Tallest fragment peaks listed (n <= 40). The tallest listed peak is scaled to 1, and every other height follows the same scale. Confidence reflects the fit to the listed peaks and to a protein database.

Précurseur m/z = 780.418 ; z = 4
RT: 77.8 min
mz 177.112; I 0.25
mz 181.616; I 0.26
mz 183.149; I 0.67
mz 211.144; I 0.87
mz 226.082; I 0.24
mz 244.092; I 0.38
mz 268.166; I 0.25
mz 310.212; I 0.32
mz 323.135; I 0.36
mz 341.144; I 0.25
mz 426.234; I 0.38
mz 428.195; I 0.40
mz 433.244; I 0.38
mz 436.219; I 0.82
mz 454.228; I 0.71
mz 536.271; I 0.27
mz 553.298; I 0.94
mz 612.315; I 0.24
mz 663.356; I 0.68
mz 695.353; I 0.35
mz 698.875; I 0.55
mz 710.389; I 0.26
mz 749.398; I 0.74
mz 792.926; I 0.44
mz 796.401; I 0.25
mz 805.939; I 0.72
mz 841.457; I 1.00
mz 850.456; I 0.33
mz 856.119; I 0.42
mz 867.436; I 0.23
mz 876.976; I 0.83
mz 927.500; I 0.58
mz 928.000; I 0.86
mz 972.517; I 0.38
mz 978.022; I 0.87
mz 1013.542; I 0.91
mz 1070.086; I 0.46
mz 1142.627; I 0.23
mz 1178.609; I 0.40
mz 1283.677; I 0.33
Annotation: [(663.36, "y11²⁺"), (698.88, "y12²⁺ +A"), (749.40, "y13²⁺ +T"), (805.94, "y14²⁺ +L"), (841.46, "y15²⁺ +A"), (876.98, "y16²⁺ +A"), (927.50, "y17²⁺ +T"), (978.02, "y18²⁺ +T"), (1013.54, "y19²⁺ +A"), (1070.09, "y20²⁺ +L"), (1178.61, "y22²⁺ +GC[Carbamidomethyl]"), (1283.68, "y24²⁺ +PL"), (856.12, "y24³⁺"), (244.09, "b2 +EN"), (341.14, "b3 +P"), (454.23, "b4 +L"), (553.30, "b5 +V"), (226.08, "b2-H2O"), (323.14, "b3-H2O"), (436.22, "b4-H2O"), (536.27, "b5-NH3"), (426.23, "a4"), (183.15, "internal PL-CO"), (211.14, "internal PL"), (268.17, "internal PLG"), (310.21, "internal PLV"), (428.20, "internal PLGC[Carbamidomethyl]"), (612.32, "internal PLGC[Carbamidomethyl]LA"), (928.00, "y17²⁺ isotope")]
Interpretation: ENPLVPLGC[Carbamidomethyl]LATTAALTAGLYNFRTGNRK
Confidence in the match: 99%
Calculated mass: 3117.6393 Da
Explained intensity: 83%
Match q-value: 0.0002
Protein match: RE16337p (Dmel\CG9921, Q9VXH4)
Organism: Drosophila melanogaster
Order not shown by the fragments: E1-N2, P6-L7, G8-C9, G19-K29

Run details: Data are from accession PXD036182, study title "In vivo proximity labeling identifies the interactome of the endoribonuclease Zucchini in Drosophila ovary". The sample comes from Drosophila melanogaster. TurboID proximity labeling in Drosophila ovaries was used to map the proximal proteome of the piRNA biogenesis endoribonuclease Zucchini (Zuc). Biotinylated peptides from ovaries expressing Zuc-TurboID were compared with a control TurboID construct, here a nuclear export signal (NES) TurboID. Digestion enzyme: trypsin. Spectra were acquired by HCD fragmentation; the instrument was Orbitrap Eclipse.